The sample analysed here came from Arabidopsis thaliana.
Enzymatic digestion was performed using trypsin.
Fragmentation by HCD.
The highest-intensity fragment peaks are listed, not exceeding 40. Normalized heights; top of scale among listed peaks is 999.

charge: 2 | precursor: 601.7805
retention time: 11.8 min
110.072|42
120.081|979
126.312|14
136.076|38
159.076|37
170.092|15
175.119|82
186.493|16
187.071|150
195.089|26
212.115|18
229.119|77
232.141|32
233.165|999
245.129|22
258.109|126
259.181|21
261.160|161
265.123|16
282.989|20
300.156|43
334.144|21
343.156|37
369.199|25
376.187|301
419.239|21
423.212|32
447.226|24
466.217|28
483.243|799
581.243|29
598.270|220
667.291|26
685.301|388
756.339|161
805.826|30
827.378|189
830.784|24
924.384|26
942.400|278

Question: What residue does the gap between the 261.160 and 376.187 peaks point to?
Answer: With a residue mass of 115.027, aspartate (D) matches the gap of 115.027.

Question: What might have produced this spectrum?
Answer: FIDAASN(deam)GGHGR (almost certain, 99%)

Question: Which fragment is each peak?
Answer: y1 175.119, y2 232.141, y3 369.199, y5 483.243, y6 598.270, y7 685.301, y7^2 343.156, y8 756.339, y9 827.378, y10 942.400, b2 261.160, b3 376.187, b4 447.226, y5-17 466.217, y6-17 581.243, y7-18 667.291, a2 233.165, internal AS 159.076, internal DA 187.071, internal GH 195.089, internal ID 229.119, internal DAA 258.109, internal IDA 300.156, H immonium 110.072, F immonium 120.081

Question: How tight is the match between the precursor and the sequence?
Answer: The theoretical value, m/z 601.7811, yields a relative error of -1.0 ppm.

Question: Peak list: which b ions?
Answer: b2, b3 and b4.

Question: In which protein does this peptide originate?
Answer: Large ribosomal subunit protein uL3y (ARP2, P22738), residues 362 to 373; number of other genes with the same peptide: 5.

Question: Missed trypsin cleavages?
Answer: Zero.